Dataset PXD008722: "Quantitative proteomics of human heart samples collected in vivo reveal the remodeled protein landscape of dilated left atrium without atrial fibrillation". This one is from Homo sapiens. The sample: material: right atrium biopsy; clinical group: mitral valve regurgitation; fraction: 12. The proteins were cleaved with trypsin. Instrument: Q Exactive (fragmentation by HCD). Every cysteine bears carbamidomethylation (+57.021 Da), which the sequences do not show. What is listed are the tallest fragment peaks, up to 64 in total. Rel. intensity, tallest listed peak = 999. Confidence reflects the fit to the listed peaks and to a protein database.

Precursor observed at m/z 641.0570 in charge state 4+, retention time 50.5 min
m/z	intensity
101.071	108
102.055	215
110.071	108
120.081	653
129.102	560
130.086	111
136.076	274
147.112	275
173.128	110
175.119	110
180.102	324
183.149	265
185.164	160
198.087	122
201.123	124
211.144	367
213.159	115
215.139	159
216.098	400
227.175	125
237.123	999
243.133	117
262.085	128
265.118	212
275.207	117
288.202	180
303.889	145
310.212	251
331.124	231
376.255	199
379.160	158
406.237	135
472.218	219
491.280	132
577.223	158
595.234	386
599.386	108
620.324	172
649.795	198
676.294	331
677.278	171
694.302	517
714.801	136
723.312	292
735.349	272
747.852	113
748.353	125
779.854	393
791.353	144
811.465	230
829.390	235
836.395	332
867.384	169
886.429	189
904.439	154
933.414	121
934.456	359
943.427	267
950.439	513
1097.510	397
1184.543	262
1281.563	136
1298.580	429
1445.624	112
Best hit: TYNTDVPLVLM[Oxidation]NSFNTDEDTKK
Estimated probability: 0.99
Formula: C110H173N27O41S; Calculated monoisotopic mass: 2560.2003 Da; Precursor mass error: -0.5 ppm; Intensity explained: 82%; Bond coverage: 19 of 21; Taxon: Homo sapiens; Precursor neutral mass: 2560.199 Da
Peak identities: y1 147.112, y2 275.207, y3 376.255, y4 491.280, y5 620.324, y6 735.349, y7 836.395, y8 950.439, y9 1097.510, y10 1184.543, y11 1298.580, y11^2 649.795, y12 1445.624, y12^2 723.312, y13^2 779.854, y14^2 829.390, y16^2 934.456, b2 265.118, b3 379.160, b5 595.234, b6 694.302, b7 791.353, b8 904.439, y1-18 129.102, y1-17 130.086, y8-17 933.414, y11-17 1281.563, y12-17^2 714.801, y13-64^2 747.852, b5-18 577.223, b6-18 676.294, b6-17 677.278, b8-18 886.429, a2 237.123, int. PL-28 183.149, int. LV-28 185.164, int. NT-18 198.087, int. PL 211.144, int. LV 213.159, int. NT 216.098, int. M[Oxidation]N 262.085, int. VPL 310.212, int. NTD 331.124, imm(E) 102.055, imm(F) 120.081, imm(Y) 136.076, y13-64^2+i 748.353